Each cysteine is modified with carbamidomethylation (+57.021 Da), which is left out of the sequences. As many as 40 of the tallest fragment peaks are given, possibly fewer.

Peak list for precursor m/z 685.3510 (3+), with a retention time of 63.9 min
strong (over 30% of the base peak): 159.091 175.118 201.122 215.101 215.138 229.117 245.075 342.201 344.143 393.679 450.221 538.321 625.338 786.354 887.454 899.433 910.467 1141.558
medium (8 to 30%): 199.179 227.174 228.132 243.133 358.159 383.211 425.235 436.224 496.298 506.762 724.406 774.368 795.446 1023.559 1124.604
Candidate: VN[Deamidated]Q[Deamidated]IGSLSETIDAVELAHR 0.98
Formula: C87H144N24O33
Calculated mass: 2053.0328 Da
Precursor error: -0.8 ppm
Matched intensity: 41%
Residues whose order the peaks leave open: V1-N2, I4-E9, A17-H18
Fragment assignments: 175.12 y1; 215.10 b2; 342.20 internal-VEL; 344.14 b3; 358.16 internal-N[Deamidated]Q[Deamidated]I; 383.21 y3; 496.30 y4; 625.34 y5; 724.41 y6; 795.45 y7; 910.47 y8; 1023.56 y9; 1124.60 y10

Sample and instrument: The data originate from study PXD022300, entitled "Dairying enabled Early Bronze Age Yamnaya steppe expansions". The proteins underwent trypsin digestion. MS used: Q Exactive HF.